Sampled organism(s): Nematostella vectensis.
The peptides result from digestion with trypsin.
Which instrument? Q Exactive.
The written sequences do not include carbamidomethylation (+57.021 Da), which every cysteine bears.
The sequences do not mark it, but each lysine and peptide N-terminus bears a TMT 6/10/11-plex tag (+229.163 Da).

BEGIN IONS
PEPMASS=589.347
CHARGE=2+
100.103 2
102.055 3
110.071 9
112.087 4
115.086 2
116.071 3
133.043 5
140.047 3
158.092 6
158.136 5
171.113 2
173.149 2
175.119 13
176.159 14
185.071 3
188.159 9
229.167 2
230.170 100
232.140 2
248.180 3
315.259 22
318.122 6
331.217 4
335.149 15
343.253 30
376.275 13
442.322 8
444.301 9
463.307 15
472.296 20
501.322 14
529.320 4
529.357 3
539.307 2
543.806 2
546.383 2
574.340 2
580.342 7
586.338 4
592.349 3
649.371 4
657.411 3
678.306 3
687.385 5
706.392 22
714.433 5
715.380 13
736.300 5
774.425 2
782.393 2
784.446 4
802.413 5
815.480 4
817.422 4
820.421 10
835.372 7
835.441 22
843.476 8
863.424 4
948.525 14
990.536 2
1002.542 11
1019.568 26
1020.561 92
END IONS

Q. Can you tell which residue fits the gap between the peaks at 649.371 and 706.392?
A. Delta = 57.021; match: glycine (G) (residue mass 57.021).

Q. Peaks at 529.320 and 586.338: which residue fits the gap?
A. The residue matching the gap of 57.018 is glycine (G), residue mass 57.021.

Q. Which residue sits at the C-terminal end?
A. K, lysine.

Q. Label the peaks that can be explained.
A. 102.055: E immonium | 230.170: tag ion | 315.259: a1 | 343.253: b1 | 376.275: y1 | 444.301: a2 | 463.307: y2 | 472.296: b2 | 501.322: a3 | 529.320: b3 | 574.340: y3-H2O | 580.342: p-H2O++ | 586.338: b4 | 592.349: y3 | 649.371: y4 | 687.385: a5 | 706.392: y5 | 715.380: b5 | 802.413: b6 | 817.422: y6-H2O | 835.441: y6

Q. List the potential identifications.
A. LEGGESK, confident

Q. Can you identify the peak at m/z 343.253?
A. What appears at m/z 343.253 is b1, namely the first residue (L), charge 1+.

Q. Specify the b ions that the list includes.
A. b1, b2, b3, b4, b5 and b6.

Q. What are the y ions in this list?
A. y1, y2, y3, y4, y5 and y6.

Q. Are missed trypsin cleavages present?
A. It has none.